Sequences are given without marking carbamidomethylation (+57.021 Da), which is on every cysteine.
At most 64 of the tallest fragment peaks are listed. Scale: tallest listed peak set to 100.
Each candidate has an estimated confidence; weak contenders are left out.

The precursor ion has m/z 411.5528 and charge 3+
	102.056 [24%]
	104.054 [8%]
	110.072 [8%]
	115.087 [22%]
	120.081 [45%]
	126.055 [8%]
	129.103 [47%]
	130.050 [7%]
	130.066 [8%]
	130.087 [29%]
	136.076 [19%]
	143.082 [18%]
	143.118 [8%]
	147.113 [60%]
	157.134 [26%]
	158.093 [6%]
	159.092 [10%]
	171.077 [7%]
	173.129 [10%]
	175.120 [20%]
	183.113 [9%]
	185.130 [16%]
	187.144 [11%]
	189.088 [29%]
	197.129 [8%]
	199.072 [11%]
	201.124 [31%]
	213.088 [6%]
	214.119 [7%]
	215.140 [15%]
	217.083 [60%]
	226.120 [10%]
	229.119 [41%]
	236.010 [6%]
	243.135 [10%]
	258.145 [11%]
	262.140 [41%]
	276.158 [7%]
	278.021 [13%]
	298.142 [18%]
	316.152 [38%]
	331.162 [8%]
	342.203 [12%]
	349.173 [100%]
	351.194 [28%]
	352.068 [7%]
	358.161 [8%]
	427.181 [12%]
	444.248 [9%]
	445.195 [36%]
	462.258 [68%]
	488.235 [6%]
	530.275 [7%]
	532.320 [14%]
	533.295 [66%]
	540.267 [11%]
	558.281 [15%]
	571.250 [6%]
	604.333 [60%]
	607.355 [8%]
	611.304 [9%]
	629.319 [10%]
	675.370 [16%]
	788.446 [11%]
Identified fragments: 102.056 (E immonium), 115.087 (AA-CO internal), 129.103 (y1-H2O+), 130.087 (y1-NH3+), 143.082 (AA internal), 147.113 (y1+), 157.134 (LA-CO internal), 173.129 (LS-CO internal), 183.113 (LS-H2O internal), 185.130 (LA internal), 189.088 (a2+), 199.072 (b2-H2O+), 201.124 (LS internal), 214.119 (AAA internal), 215.140 (EL-CO internal), 217.083 (b2+), 229.119 (EV internal), 243.135 (EL internal), 258.145 (y5-H2O++), 262.140 (y2+), 298.142 (b3-H2O+), 316.152 (b3+), 331.162 (y3-H2O+), 342.203 (VEL internal), 349.173 (y3+), 358.161 (EVE internal), 427.181 (b4-H2O+), 444.248 (y4-H2O+), 445.195 (b4+), 462.258 (y4+), 533.295 (y5+), 540.267 (b5-H2O+), 558.281 (b5+), 604.333 (y6+), 611.304 (b6-H2O+), 629.319 (b6+), 675.370 (y7+)
Top candidate: SEVELAAALSDK
Posterior probability: 99%
Modifications: none
Calculated mass: 1231.6296 Da
Share of listed intensity explained: 77%
Bonds covered: 10 of 11
Protein match: Lamin-B2 (LMNB2, Q03252)
Organism: Homo sapiens
Measured neutral mass: 1231.637 Da
Stretches of unproven order: S1-E2

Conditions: The sample is from Homo sapiens. Recorded for this sample: material: colorectal tissue, microdissected cells (FFPE); clinical group: adenoma. Digestion protease: trypsin. How were the ions fragmented? By HCD.